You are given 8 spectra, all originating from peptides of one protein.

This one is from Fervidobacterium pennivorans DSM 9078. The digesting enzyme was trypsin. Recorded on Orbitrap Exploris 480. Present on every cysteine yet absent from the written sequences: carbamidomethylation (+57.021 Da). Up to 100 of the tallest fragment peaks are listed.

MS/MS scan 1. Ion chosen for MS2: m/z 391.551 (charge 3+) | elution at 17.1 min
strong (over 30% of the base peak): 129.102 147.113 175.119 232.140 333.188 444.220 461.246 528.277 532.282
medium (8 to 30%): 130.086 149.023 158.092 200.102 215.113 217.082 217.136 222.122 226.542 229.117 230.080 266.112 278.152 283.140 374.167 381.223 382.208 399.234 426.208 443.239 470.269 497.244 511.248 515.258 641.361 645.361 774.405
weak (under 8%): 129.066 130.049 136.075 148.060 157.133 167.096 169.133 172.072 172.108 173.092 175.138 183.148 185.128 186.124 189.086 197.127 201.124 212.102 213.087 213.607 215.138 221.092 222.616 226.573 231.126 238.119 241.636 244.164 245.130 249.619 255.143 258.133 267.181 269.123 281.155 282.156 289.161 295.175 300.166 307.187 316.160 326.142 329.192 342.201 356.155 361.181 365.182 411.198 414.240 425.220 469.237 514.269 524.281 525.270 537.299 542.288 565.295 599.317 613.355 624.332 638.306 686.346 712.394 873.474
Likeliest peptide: NGKVELAQTGR
Match probability: 99%
Peak labels: 157.133 [internal-LA-CO]; 158.092 [y1-NH3]; 167.096 [y3^2]; 172.072 [b2]; 172.108 [internal-AQ-CO]; 175.119 [y1]; 185.128 [internal-LA]; 186.124 [internal-GK]; 200.102 [internal-AQ]; 201.124 [internal-VE-CO]; 215.113 [y2-NH3]; 222.122 [y4-H2O^2]; 222.616 [y4-NH3^2]; 229.117 [internal-VE]; 231.126 [y4^2]; 232.140 [y2]; 258.133 [y5-NH3^2]; 282.156 [b3-H2O]; 283.140 [b3-NH3]; 300.166 [b3]; 316.160 [y3-NH3]; 333.188 [y3]; 342.201 [internal-VEL]; 381.223 [b4-H2O]; 382.208 [b4-NH3]; 399.234 [b4]; 443.239 [y4-H2O]; 444.220 [y4-NH3]; 461.246 [y4]; 511.248 [b5-NH3]; 514.269 [y5-H2O]; 515.258 [y5-NH3]; 528.277 [b5]; 532.282 [y5]; 624.332 [b6-NH3]; 641.361 [b6]; 645.361 [y6]; 712.394 [b7]; 774.405 [y7]; 873.474 [y8]

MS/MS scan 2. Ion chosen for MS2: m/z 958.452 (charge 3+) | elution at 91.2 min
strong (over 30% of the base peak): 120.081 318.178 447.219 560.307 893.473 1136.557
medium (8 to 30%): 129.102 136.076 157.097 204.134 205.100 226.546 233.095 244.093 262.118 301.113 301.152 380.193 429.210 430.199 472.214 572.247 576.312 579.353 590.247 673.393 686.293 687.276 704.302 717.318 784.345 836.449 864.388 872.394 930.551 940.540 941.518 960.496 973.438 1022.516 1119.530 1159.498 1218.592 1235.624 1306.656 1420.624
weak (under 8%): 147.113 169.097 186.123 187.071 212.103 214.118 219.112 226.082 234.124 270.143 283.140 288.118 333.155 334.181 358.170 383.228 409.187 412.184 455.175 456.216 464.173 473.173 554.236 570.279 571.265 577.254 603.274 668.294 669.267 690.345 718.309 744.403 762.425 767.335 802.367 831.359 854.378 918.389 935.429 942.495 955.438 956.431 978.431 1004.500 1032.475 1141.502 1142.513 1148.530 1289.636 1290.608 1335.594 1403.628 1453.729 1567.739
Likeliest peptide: TMGGGSVNPATGEFNFAVNEGYLIENGK
Match probability: 99%
Peak labels: 120.081 [imm(F)]; 129.102 [y1-H2O]; 136.076 [imm(Y)]; 147.113 [y1]; 169.097 [internal-PA]; 186.123 [y2-H2O]; 187.071 [internal-GE]; 204.134 [y2]; 205.100 [a2]; 212.103 [internal-NP]; 214.118 [internal-VN]; 219.112 [internal-FA]; 226.082 [internal-NE-H2O]; 233.095 [b2]; 244.093 [internal-NE]; 262.118 [a3]; 270.143 [internal-PAT]; 283.140 [internal-NPA]; 288.118 [internal-TGE]; 301.113 [internal-NEG]; 301.152 [y3-NH3]; 318.178 [y3]; 333.155 [internal-NFA]; 358.170 [internal-GSVN]; 409.187 [internal-FNF]; 429.210 [y4-H2O]; 447.219 [y4]; 560.307 [y5]; 572.247 [b7-H2O]; 603.274 [internal-PATGEF]; 673.393 [y6]; 686.293 [b8-H2O]; 687.276 [b8-NH3]; 704.302 [b8]; 836.449 [y7]; 854.378 [b10-H2O]; 872.394 [b10]; 893.473 [y8]; 955.438 [b11-H2O]; 973.438 [b11]; 1004.500 [y9-H2O]; 1022.516 [y9]; 1119.530 [y10-NH3]; 1136.557 [y10]; 1141.502 [b13-H2O]; 1142.513 [b13-H2O isotope]; 1159.498 [b13]; 1218.592 [y11-NH3]; 1235.624 [y11]; 1289.636 [y12-NH3]; 1306.656 [y12]; 1420.624 [b15]; 1453.729 [y13]

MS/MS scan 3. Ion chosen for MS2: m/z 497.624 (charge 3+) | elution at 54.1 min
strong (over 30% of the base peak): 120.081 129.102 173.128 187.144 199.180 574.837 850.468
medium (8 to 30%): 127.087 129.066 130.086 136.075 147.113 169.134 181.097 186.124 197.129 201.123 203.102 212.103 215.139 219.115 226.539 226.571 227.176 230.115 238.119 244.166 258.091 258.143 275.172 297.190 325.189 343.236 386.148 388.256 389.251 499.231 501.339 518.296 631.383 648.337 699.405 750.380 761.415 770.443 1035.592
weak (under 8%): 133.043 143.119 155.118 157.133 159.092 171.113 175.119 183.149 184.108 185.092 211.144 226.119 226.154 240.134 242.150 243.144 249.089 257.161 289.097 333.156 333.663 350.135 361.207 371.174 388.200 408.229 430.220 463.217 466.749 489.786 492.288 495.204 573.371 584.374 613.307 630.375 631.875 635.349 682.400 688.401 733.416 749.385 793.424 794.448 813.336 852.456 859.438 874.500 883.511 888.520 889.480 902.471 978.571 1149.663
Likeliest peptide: GATLIGKGYEIIQK
Match probability: 99%
Peak labels: 129.066 [b2]; 129.102 [y1-H2O]; 130.086 [y1-NH3]; 136.075 [imm(Y)]; 147.113 [y1]; 212.103 [b3-H2O]; 230.115 [b3]; 243.144 [internal-GKG]; 257.161 [y2-H2O]; 258.143 [y2-NH3]; 275.172 [y2]; 325.189 [b4-H2O]; 350.135 [internal-GYE]; 388.256 [y3]; 463.217 [internal-GYEI]; 489.786 [y8^2]; 501.339 [y4]; 518.296 [y9^2]; 574.837 [y10^2]; 630.375 [y5]; 631.383 [y11^2]; 850.468 [y7]; 978.571 [y8]; 1035.592 [y9]

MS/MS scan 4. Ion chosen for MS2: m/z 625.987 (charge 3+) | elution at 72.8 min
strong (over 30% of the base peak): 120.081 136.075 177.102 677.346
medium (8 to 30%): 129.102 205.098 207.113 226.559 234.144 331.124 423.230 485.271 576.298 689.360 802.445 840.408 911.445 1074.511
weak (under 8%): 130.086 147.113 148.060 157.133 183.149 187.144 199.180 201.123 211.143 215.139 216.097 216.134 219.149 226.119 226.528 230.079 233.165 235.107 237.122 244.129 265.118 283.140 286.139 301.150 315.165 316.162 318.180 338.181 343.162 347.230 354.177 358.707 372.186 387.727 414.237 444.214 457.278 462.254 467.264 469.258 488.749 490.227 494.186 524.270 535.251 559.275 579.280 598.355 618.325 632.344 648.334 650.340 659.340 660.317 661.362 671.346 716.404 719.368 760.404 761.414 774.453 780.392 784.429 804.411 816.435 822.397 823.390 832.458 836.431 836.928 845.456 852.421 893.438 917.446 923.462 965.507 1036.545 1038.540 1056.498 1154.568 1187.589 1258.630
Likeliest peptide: GFLGDKAIYAYTNDLSK
Match probability: 99%
Peak labels: 120.081 [imm(F)]; 129.102 [y1-H2O]; 130.086 [y1-NH3]; 136.075 [imm(Y)]; 147.113 [y1]; 177.102 [a2]; 201.123 [internal-LS]; 205.098 [b2]; 207.113 [internal-YA-CO]; 216.097 [internal-TN]; 216.134 [y2-H2O]; 230.079 [internal-ND]; 234.144 [y2]; 235.107 [internal-YA]; 237.122 [internal-YT-CO]; 244.129 [internal-DK]; 265.118 [internal-YT]; 286.139 [internal-LGD]; 301.150 [b6-NH3^2]; 315.165 [internal-DKA]; 318.180 [b3]; 331.124 [internal-TND]; 343.162 [internal-NDL]; 347.230 [y3]; 372.186 [internal-GDKA]; 414.237 [internal-LGDK]; 462.254 [y4]; 490.227 [b5]; 494.186 [internal-YTND]; 559.275 [y5-NH3]; 576.298 [y5]; 618.325 [b6]; 659.340 [y6-H2O]; 660.317 [y6-NH3]; 661.362 [a7]; 671.346 [b7-H2O]; 677.346 [y6]; 689.360 [b7]; 774.453 [a8]; 784.429 [b8-H2O]; 802.445 [b8]; 822.397 [y7-H2O]; 836.431 [y15^2]; 836.928 [y15^2 isotope]; 840.408 [y7]; 893.438 [y8-H2O]; 911.445 [y8]; 965.507 [b9]; 1036.545 [b10]; 1056.498 [y9-H2O]; 1074.511 [y9]; 1187.589 [y10]; 1258.630 [y11]

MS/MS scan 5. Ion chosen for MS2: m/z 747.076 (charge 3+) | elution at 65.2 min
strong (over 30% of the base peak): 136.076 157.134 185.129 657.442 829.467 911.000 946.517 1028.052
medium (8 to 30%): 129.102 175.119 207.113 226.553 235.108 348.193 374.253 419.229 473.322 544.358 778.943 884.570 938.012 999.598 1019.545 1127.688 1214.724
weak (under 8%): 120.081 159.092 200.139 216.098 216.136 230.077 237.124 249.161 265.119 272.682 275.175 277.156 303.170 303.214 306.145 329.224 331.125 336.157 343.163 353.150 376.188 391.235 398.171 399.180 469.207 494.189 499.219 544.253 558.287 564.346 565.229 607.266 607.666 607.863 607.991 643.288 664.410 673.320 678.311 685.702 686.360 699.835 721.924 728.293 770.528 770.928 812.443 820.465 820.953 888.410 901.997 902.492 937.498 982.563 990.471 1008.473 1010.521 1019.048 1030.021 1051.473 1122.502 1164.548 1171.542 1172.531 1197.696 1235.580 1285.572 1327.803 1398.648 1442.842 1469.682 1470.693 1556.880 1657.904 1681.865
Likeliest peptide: AIYAYTNDLSKDNILAVAKR
Match probability: 99%
Peak labels: 136.076 [imm(Y)]; 157.134 [a2]; 175.119 [y1]; 185.129 [b2]; 200.139 [internal-AK]; 207.113 [internal-YA-CO]; 216.098 [internal-TN]; 216.136 [internal-SK]; 230.077 [internal-ND]; 235.108 [internal-YA]; 237.124 [internal-YT-CO]; 249.161 [internal-IY-CO]; 265.119 [internal-YT]; 272.682 [y5^2]; 277.156 [internal-IY]; 303.214 [y2]; 329.224 [y6^2]; 331.125 [internal-TND]; 336.157 [internal-AYT]; 343.163 [internal-NDL]; 348.193 [b3]; 374.253 [y3]; 391.235 [a4]; 398.171 [internal-YAY]; 419.229 [b4]; 473.322 [y4]; 494.189 [internal-YTND]; 499.219 [internal-YAYT]; 544.358 [y5]; 564.346 [y10^2]; 607.863 [y11^2]; 657.442 [y6]; 664.410 [y12^2]; 685.702 [y18^3]; 721.924 [y13^2]; 770.528 [y7]; 778.943 [y14^2]; 820.465 [y15-H2O^2]; 820.953 [y15-NH3^2]; 829.467 [y15^2]; 884.570 [y8]; 901.997 [y16-H2O^2]; 902.492 [y16-NH3^2]; 911.000 [y16^2]; 938.012 [y17-NH3^2]; 946.517 [y17^2]; 982.563 [y9-NH3]; 999.598 [y9]; 1008.473 [b9-NH3]; 1019.048 [y18-H2O^2]; 1019.545 [y18-NH3^2]; 1028.052 [y18^2]; 1127.688 [y10]; 1197.696 [y11-NH3]; 1214.724 [y11]; 1327.803 [y12]; 1442.842 [y13]; 1469.682 [b13]; 1470.693 [b13 isotope]; 1556.880 [y14]

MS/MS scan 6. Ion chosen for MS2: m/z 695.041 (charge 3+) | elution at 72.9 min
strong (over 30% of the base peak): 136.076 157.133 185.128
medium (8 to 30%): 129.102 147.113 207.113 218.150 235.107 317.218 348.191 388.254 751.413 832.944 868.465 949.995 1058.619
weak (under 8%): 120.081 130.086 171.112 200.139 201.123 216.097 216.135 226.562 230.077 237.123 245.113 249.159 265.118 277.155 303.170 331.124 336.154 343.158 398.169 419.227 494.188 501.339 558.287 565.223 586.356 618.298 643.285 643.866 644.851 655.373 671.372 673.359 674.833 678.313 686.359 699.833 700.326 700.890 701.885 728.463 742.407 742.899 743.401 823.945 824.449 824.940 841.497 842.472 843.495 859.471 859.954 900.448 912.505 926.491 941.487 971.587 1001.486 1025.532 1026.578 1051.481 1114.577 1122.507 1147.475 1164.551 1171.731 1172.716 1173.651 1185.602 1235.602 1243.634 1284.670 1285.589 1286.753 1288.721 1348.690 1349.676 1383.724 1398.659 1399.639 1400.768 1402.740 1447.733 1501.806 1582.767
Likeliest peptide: AIYAYTNDLSKDNILAVAK
Match probability: 99%
Peak labels: 129.102 [y1-H2O]; 130.086 [y1-NH3]; 136.076 [imm(Y)]; 147.113 [y1]; 157.133 [a2]; 171.112 [internal-AV]; 185.128 [b2]; 200.139 [y2-H2O]; 201.123 [y2-NH3]; 207.113 [internal-YA-CO]; 216.097 [internal-TN]; 216.135 [internal-SK]; 218.150 [y2]; 230.077 [internal-ND]; 235.107 [internal-YA]; 237.123 [internal-YT-CO]; 249.159 [internal-IY-CO]; 265.118 [internal-YT]; 277.155 [internal-IY]; 317.218 [y3]; 331.124 [internal-TND]; 336.154 [internal-AYT]; 343.158 [internal-NDL]; 348.191 [b3]; 388.254 [y4]; 398.169 [internal-YAY]; 419.227 [b4]; 494.188 [internal-YTND]; 501.339 [y5]; 586.356 [y11^2]; 643.866 [y12^2]; 700.890 [y13^2]; 728.463 [y7]; 742.407 [y14-H2O^2]; 742.899 [y14-NH3^2]; 743.401 [y14-NH3^2 isotope]; 751.413 [y14^2]; 823.945 [y15-H2O^2]; 824.449 [y15-H2O^2 isotope]; 832.944 [y15^2]; 843.495 [y8]; 859.954 [y16-NH3^2]; 868.465 [y16^2]; 941.487 [y17-NH3^2]; 949.995 [y17^2]; 971.587 [y9]; 1058.619 [y10]; 1400.768 [y13]; 1501.806 [y14]; 1582.767 [b14]

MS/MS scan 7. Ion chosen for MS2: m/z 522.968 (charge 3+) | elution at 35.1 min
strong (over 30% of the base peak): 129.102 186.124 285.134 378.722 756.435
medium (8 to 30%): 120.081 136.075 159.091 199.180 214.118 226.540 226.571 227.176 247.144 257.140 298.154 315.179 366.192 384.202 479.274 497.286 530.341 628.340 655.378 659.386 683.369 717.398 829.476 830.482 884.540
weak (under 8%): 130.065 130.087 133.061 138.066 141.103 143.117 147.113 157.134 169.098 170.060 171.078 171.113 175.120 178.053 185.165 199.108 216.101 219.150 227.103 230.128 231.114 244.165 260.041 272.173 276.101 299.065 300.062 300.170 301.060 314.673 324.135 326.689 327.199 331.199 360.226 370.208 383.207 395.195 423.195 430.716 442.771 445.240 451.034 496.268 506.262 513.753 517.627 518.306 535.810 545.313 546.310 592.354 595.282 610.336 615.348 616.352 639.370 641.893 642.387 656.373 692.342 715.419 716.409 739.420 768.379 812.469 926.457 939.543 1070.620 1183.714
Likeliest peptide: HFVLWKPEQVRK
Match probability: 99%
Peak labels: 120.081 [imm(F)]; 129.102 [y1-H2O]; 130.087 [y1-NH3]; 147.113 [y1]; 159.091 [imm(W)]; 199.108 [internal-PE-CO]; 219.150 [internal-FV-CO]; 227.103 [internal-PE]; 247.144 [internal-FV]; 257.140 [a2]; 285.134 [b2]; 300.170 [internal-LW]; 366.192 [b3-H2O]; 370.208 [y6-NH3^2]; 378.722 [y6^2]; 384.202 [b3]; 442.771 [y7^2]; 479.274 [b4-H2O]; 497.286 [b4]; 530.341 [y4]; 535.810 [y8^2]; 546.310 [internal-FVLW]; 592.354 [y9^2]; 610.336 [internal-PEQVR]; 641.893 [y10^2]; 655.378 [a5]; 659.386 [y5]; 683.369 [b5]; 715.419 [y11^2]; 739.420 [y6-NH3]; 756.435 [y6]; 884.540 [y7]; 1070.620 [y8]; 1183.714 [y9]

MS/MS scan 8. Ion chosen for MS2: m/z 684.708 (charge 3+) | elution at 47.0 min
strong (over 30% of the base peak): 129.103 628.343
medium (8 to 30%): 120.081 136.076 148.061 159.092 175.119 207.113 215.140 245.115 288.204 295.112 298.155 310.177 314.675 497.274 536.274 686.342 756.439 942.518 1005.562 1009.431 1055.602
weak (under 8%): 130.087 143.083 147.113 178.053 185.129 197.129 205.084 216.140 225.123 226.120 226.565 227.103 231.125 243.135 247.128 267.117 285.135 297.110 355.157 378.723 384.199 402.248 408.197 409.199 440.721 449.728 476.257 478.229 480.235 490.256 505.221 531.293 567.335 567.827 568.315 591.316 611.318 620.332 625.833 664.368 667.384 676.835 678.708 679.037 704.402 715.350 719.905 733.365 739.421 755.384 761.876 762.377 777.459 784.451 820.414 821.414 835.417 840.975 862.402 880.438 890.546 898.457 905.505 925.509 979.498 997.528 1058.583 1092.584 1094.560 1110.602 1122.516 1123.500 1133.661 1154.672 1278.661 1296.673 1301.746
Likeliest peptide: ELENKHFVLWKPEQVR
Match probability: 99%
Peak labels: 120.081 [imm(F)]; 159.092 [imm(W)]; 175.119 [y1]; 215.140 [a2]; 225.123 [b2-H2O]; 227.103 [internal-PE]; 243.135 [b2]; 285.135 [internal-HF]; 314.675 [y5^2]; 378.723 [y6^2]; 402.248 [y3]; 440.721 [b7-H2O^2]; 449.728 [b7^2]; 490.256 [b8-H2O^2]; 531.293 [y4]; 611.318 [y5-NH3]; 628.343 [y5]; 678.708 [p-H2O^3]; 679.037 [p-NH3^3]; 719.905 [y11^2]; 733.365 [b6-H2O]; 739.421 [y6-NH3]; 756.439 [y6]; 840.975 [y13^2]; 880.438 [b7-H2O]; 898.457 [b7]; 905.505 [y14^2]; 942.518 [y7]; 979.498 [b8-H2O]; 997.528 [b8]; 1055.602 [y8]; 1092.584 [b9-H2O]; 1110.602 [b9]; 1154.672 [y9]; 1278.661 [b10-H2O]; 1296.673 [b10]; 1301.746 [y10]

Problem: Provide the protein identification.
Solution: Zn-dependent protease-like protein (Ferpe_1909, H9UEL5).

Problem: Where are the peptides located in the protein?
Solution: NGKVELAQTGR (41-51), GFLGDKAIYAYTNDLSK (59-75), AIYAYTNDLSKDNILAVAK (65-83), AIYAYTNDLSKDNILAVAKR (65-84), ELENKHFVLWKPEQVR (105-120), HFVLWKPEQVRK (110-121), TMGGGSVNPATGEFNFAVNEGYLIENGK (375-402), GATLIGKGYEIIQK (409-422).

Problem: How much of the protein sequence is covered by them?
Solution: Sequence coverage: 96/465 residues, 21%.